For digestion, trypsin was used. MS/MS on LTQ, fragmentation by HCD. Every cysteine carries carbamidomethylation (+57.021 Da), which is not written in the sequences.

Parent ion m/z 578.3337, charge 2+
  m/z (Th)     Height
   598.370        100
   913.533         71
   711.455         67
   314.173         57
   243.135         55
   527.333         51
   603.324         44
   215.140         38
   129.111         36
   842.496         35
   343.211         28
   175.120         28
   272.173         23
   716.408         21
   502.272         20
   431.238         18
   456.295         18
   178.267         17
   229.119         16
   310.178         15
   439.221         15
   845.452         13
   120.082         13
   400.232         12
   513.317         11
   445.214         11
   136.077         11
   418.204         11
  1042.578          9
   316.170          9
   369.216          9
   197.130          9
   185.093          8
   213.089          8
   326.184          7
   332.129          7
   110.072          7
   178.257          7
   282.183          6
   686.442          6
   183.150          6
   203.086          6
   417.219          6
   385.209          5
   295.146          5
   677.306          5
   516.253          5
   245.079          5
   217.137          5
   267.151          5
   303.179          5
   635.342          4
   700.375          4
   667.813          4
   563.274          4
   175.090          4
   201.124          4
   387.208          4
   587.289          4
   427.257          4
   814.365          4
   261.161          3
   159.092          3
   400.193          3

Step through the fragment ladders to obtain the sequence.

From precursor m/z 578.3337 and charge 2+, the neutral mass comes to 1154.653 Da.

With water plus a proton (19.018) as the starting point, the y ladder from the C-terminus reads:
y1 175.120: +156.102 = R
y3 343.211: +168.091 = perhaps A + P (order unknown)
y4 456.295: +113.084 = L/I
y5 527.333: +71.038 = A
y6 598.370: +71.037 = A
y7 711.455: +113.085 = L/I
y8 842.496: +131.041 = M
y9 913.533: +71.037 = A
y10 1042.578: +129.045 = E
Delta (MH+ - last y): 113.08 = L/I

b series (read from the N-terminus; start 1.007, a proton):
b2 243.135: +242.128 = perhaps E + L/I, or K + N (order unknown)
b3 314.173: +71.038 = A
b4 445.214: +131.041 = M
b(n) 700.375: +255.161 = perhaps R + V (order unknown)

Reading, N- to C-terminus: LEAMLAAL[168.091 Da]R (unresolved stretches are given as masses). L stands for leucine or isoleucine, which have the same mass.

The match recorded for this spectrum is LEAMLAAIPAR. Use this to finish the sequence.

PA accounts for the 168.091 gap (calc. 168.090).
Total: 1154.648 Da calculated, 1154.653 Da from the precursor.

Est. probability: 0.99
Fragment matches:
int. AM-CO	175.090
y(1)	175.120
int. AM	203.086
a(2)	215.140
b(2)	243.135
int. AIP	282.183
b(3)	314.173
int. AML	316.170
y(3)-NH3	326.184
int. EAM	332.129
y(3)	343.211
int. AMLA	387.208
a(4)	417.219
b(4)	445.214
y(4)	456.295
y(5)	527.333
y(6)	598.370
b(7)	700.375
y(7)	711.455
y(8)	842.496
y(9)	913.533
y(10)	1042.578